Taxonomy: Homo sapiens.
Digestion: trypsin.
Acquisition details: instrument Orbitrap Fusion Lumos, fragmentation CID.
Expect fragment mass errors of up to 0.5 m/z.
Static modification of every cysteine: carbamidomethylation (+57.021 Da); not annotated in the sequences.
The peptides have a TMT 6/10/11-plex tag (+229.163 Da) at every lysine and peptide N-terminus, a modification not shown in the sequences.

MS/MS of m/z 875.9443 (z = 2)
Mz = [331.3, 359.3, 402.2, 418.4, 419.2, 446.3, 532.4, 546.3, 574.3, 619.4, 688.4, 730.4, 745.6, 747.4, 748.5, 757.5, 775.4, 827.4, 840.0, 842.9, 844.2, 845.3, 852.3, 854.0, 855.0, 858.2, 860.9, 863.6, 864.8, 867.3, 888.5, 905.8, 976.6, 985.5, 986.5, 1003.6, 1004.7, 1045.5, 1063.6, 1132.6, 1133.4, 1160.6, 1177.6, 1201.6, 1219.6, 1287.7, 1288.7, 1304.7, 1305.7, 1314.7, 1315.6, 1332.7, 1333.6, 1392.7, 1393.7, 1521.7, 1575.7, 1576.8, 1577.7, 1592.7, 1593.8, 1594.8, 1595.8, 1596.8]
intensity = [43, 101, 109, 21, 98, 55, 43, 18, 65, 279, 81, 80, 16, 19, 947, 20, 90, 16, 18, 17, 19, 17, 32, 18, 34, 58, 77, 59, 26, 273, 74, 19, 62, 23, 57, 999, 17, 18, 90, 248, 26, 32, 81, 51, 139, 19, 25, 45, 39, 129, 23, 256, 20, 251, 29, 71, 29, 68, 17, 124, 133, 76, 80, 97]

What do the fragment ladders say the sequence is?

The 2+ precursor ion, m/z 875.9443, has neutral mass 1749.874 Da.

y fragments, read from the C-terminus, starting with one water and one proton (19.018):
y? 419.2: +400.2 = an unread stretch
y? 532.4: +113.2 = L/I
y? 619.4: +87.0 = S
y? 748.5: +129.1 = E
y? 863.6: +115.1 = D
y? 976.6: +113.0 = L/I
y? 1063.6: +87.0 = S
y? 1177.6: +114.0 = N
y? 1392.7: +215.1 = a gap that could be N + T, or Q + S
Step from the last y ion to MH+: 358.2 = E with the terminal +229.16

b series from the N-terminal end, starting value H+ (1.007):
b1 359.3: +358.3 = E with the terminal +229.16
b2 446.3: +87.0 = S
b3 574.3: +128.0 = Q
b4 688.4: +114.1 = N
b5 775.4: +87.0 = S
b6 888.5: +113.1 = L/I
b7 1003.6: +115.1 = D
b8 1132.6: +129.0 = E
b9 1219.6: +87.0 = S
b10 1332.7: +113.1 = L/I
b12 1576.8: +244.1 = a gap that could be D + E, or F + P, or L/I + M, or M(+15.99) + P
Remainder from the last b ion to MH+ minus water: 156.1 = R

Together the steps give ESQNSLDESL[244.1]R, with each open stretch written as its mass. I and L are not distinguished.

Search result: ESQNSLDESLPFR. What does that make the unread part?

244.1: PF, 244.121 by calculation
Peptide mass: 1749.874 Da (calculated).

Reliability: near certain
Explained peaks: y3 419.2 | y4 532.4 | y5 619.4 | y6 748.5 | y7 863.6 | y8 976.6 | y9 1063.6 | y10 1177.6 | y12 1392.7 | b1 359.3 | b2 446.3 | b3 574.3 | b4 688.4 | b5 775.4 | b6 888.5 | b7 1003.6 | b8 1132.6 | b9 1219.6 | b10 1332.7 | b12 1576.8 | y3-17 402.2 | y6-18 730.4 | y10-17 1160.6 | y11-18 1287.7 | y11-17 1288.7 | b5-18 757.5 | b7-18 985.5 | b7-17 986.5 | b9-18 1201.6 | b10-18 1314.7 | a1 331.3 | a2 418.4 | a3 546.3 | a10 1304.7 | p-18(2+) 867.3 | b7 M+1 1004.7 | b8 M+1 1133.4 | b10 M+1 1333.6 | y12 M+1 1393.7 | b12 M+1 1577.7